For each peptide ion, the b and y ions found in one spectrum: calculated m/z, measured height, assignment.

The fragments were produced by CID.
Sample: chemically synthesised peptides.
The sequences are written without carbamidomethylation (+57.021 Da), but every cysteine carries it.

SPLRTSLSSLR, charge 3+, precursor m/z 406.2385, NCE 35
175.119 (int. 4) y1
185.092 (int. 11) b2
227.642 (int. 2) b4^2
231.637 (int. 11) y4^2
278.166 (int. 4) b5^2
288.203 (int. 17) y2
298.176 (int. 5) b3
321.682 (int. 20) b6^2
375.235 (int. 25) y3
378.224 (int. 58) b7^2
382.219 (int. 1) y7^2
421.740 (int. 9) b8^2
454.277 (int. 5) b4
460.270 (int. 22) y8^2
462.267 (int. 100) y4
465.256 (int. 2) b9^2
516.812 (int. 89) y9^2
521.798 (int. 2) b10^2
555.325 (int. 4) b5
565.338 (int. 20) y10^2
575.351 (int. 19) y5
642.357 (int. 15) b6
662.383 (int. 2) y6
755.441 (int. 9) b7
763.431 (int. 1) y7

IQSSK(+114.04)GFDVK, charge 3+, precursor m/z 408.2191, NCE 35
147.113 (int. 5) y1
242.150 (int. 29) b2
246.181 (int. 67) y2
254.642 (int. 1) y4^2
283.153 (int. 2) y5^2
329.182 (int. 4) b3
329.680 (int. 13) b5^2
358.190 (int. 5) b6^2
361.208 (int. 7) y3
416.214 (int. 2) b4
431.725 (int. 2) b7^2
447.738 (int. 6) y7^2
489.238 (int. 58) b8^2
491.254 (int. 100) y8^2
508.277 (int. 8) y4
538.772 (int. 3) b9^2
555.283 (int. 30) y9^2
565.298 (int. 39) y5
658.352 (int. 2) b5

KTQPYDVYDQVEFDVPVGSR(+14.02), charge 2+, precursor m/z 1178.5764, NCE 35
333.188 (int. 1) y3
455.261 (int. 9) b4
529.309 (int. 70) y5
618.325 (int. 1) b5
628.378 (int. 100) y6
669.322 (int. 6) b11^2
681.338 (int. 1) y12^2
733.352 (int. 28) b6
733.844 (int. 24) b12^2
743.405 (int. 19) y7
812.404 (int. 3) y14^2
832.420 (int. 14) b7
864.891 (int. 4) b14^2
869.918 (int. 3) y15^2
890.473 (int. 31) y8
914.425 (int. 4) b15^2
962.952 (int. 5) b16^2
995.483 (int. 12) b8
999.976 (int. 11) y17^2
1019.516 (int. 44) y9
1084.513 (int. 4) b19^2
1110.510 (int. 68) b9
1118.584 (int. 24) y10
1238.569 (int. 9) b10
1246.643 (int. 49) y11
1337.637 (int. 16) b11
1361.670 (int. 29) y12
1466.680 (int. 7) b12
1524.733 (int. 29) y13
1613.748 (int. 2) b13
1623.801 (int. 27) y14
1728.775 (int. 19) b14
1738.828 (int. 3) y15
1827.844 (int. 9) b15
1901.892 (int. 2) y16
1998.944 (int. 10) y17

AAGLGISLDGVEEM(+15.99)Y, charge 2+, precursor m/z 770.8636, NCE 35
313.187 (int. 5) b4
329.117 (int. 15) y2
370.208 (int. 7) b5
458.159 (int. 12) y3
483.293 (int. 56) b6
570.325 (int. 14) b7
587.202 (int. 34) y4
683.409 (int. 23) b8
686.270 (int. 6) y5
743.292 (int. 37) y6
798.436 (int. 26) b9
855.457 (int. 4) b10
858.319 (int. 34) y7
954.525 (int. 79) b11
971.403 (int. 15) y8
1058.435 (int. 100) y9
1083.568 (int. 30) b12
1171.519 (int. 4) y10
1212.611 (int. 28) b13
1228.540 (int. 14) y11
1341.624 (int. 3) y12
1359.646 (int. 15) b14

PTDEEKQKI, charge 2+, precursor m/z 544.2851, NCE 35
199.108 (int. 7) b2
258.679 (int. 2) y4^2
260.197 (int. 6) y2
314.135 (int. 9) b3
388.255 (int. 6) y3
414.690 (int. 3) b7^2
443.177 (int. 8) b4
445.235 (int. 8) y7^2
478.738 (int. 100) b8^2
495.759 (int. 17) y8^2
516.350 (int. 23) y4
572.220 (int. 14) b5
645.393 (int. 7) y5
700.315 (int. 9) b6
774.436 (int. 11) y6
828.373 (int. 16) b7
889.463 (int. 22) y7
956.468 (int. 3) b8
990.510 (int. 10) y8

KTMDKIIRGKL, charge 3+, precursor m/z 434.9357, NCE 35
132.102 (int. 1) y1
293.705 (int. 2) y5^2
317.218 (int. 2) y3
350.247 (int. 15) y6^2
359.202 (int. 2) b6^2
361.190 (int. 3) b3
414.295 (int. 53) y7^2
415.744 (int. 3) b7^2
471.808 (int. 7) y8^2
473.319 (int. 4) y4
476.217 (int. 10) b4
522.305 (int. 13) b9^2
537.329 (int. 20) y9^2
586.404 (int. 56) y5
587.852 (int. 100) y10^2
604.312 (int. 3) b5
699.488 (int. 6) y6
827.583 (int. 1) y7